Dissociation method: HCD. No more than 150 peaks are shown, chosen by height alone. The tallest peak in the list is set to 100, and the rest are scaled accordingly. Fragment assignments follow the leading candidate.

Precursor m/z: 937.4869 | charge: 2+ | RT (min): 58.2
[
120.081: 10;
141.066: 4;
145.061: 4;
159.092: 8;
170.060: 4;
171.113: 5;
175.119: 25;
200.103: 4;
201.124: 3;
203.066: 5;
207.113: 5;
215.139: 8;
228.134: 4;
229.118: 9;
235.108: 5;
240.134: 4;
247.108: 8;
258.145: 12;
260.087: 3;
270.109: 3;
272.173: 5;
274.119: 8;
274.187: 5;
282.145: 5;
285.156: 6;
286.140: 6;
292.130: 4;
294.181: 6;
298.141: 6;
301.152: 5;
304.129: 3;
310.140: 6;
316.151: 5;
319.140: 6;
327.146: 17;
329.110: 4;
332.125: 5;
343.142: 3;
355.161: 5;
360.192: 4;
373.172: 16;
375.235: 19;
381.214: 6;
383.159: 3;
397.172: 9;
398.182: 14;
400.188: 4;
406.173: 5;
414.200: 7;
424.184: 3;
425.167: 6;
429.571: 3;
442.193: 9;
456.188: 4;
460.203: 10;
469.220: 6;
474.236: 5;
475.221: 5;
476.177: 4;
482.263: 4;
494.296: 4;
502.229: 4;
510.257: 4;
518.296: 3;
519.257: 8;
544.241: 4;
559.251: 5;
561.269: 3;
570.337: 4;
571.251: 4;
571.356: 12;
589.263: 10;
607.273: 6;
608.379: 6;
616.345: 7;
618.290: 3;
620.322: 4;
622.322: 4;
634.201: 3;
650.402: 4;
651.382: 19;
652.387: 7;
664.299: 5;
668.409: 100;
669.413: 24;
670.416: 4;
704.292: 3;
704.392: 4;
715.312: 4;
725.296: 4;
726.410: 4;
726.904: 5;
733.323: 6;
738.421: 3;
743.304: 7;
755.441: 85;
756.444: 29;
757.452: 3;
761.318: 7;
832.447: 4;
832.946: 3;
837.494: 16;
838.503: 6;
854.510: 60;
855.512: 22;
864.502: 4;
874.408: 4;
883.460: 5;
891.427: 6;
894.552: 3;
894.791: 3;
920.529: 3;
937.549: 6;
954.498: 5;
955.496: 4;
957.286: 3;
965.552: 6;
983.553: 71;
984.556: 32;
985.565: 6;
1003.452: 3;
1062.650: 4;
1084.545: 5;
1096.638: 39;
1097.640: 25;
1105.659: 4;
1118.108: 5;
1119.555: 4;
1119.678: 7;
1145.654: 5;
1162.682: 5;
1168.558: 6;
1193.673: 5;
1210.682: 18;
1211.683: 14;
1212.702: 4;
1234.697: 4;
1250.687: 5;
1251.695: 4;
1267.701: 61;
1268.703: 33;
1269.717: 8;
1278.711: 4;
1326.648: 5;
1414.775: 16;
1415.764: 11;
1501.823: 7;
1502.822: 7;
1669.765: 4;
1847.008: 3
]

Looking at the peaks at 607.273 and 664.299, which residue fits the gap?
Delta = 57.026; match: glycine (G) (residue mass 57.021).

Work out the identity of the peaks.
y_6 (668.409) | y_7 (755.441) | y_9 (983.553) | y_12 (1267.701) | y_8 (854.510) | y_10 (1096.638) | y_12 isotope (1268.703) | y_9 isotope (984.556) | y_7 isotope (756.444) | y_1 (175.119) | y_10 isotope (1097.640) | y_6 isotope (669.413) | y_8 isotope (855.512) | y_6-NH3 (651.382) | y_3 (375.235) | y_11 (1210.682) | y_13 (1414.775) | b_4 (373.172) | y_11 isotope (1211.683) | b_3 (258.145) | y_5 (571.356) | b_5 (460.203) | b_6-H2O (589.263) | Imm-F (120.081) | int. LD (229.118) | b_5-H2O (442.193) | y_12 2nd isotope (1269.717) | int. SFG-H2O (274.119) | b_8-NH3 (761.318) | y_6-NH3 isotope (652.387) | int. GNLE (414.200) | int. GLD (286.140) | int. LDS-H2O (298.141) | int. VSPP (381.214) | int. PPV (294.181) | int. FGN (319.140) | int. GNL (285.156) | b_9 (891.427) | b_6 (607.273) | y_9 2nd isotope (985.565) | b_7 (664.299) | y_2 (274.187) | int. SPP (282.145) | b_4-H2O (355.161) | int. SFGN (406.173) | int. SF (235.108) | int. DS (203.066) | int. GL (171.113) | int. SF-CO (207.113) | int. LDS (316.151) | b_3-H2O (240.134) | b_2 (145.061) | y_6 2nd isotope (670.416) | y_6-H2O (650.402) | int. PPVTV (494.296) | int. SFG (292.130) | int. NL (228.134) | y_7 2nd isotope (757.452) | y_7-NH3 (738.421) | int. VT (201.124)

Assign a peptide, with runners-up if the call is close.
SGLDSFGNLEVSPPVTVR, 0.99